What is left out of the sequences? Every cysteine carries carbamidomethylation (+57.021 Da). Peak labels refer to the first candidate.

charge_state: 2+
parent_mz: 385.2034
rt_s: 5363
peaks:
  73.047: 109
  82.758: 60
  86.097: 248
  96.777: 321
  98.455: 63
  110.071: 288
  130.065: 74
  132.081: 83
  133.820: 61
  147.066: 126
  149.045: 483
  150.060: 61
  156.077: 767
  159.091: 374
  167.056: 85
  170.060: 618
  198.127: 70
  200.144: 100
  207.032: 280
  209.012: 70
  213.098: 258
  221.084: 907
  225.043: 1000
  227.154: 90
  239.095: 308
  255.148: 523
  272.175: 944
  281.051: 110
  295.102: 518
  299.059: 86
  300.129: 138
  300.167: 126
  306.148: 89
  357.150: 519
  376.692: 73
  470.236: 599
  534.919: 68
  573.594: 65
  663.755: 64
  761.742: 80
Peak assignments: [(156.077, "y(1)+ +H"), (213.098, "y(2)+ +G"), (300.129, "y(3)+ +S"), (357.150, "y(4)+ +G"), (470.236, "y(5)+ +L"), (300.167, "b(2)+ +WI"), (272.175, "a(2)+"), (376.692, "prec-NH3++"), (86.097, "imm. L/I"), (110.071, "imm. H"), (159.091, "imm. W")]
Plausible peptides:
  WILGSGH	99%
Mods: none
Elemental formula: C36H52N10O9
Monoisotopic mass: 768.3919 Da
Precursor error: +0.5 ppm
Matched intensity: 40%
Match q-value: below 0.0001
Source protein: Putative exported peptide YydF (yydF, Q45596)
Location: 43-49
Taxon: Bacillus subtilis

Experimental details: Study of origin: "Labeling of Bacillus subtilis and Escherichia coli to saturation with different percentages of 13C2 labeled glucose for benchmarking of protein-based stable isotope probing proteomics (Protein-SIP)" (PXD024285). Species in the dataset: Escherichia coli and Bacillus subtilis subsp. subtilis 6051-HGW. Cell pellets lysed in SDS/DTT buffer at 95 °C, FASP tryptic digestion; 400-800 ng peptides on C18 precolumn and 50 cm PepMap C18 column, 140 min gradient, Q Exactive Plus, MS1 resolution 70,000, data-dependent MS/MS. Recorded for this sample: strain: ATCC 6051; material: cells; medium: Bacillus minimal medium with glucose; treatment: glucose-2-13C labeling; dose: 0% 13C2 glucose (natural abundance). Proteins were proteolysed with trypsin. MS instrument: Q Exactive Plus | fragmentation: HCD.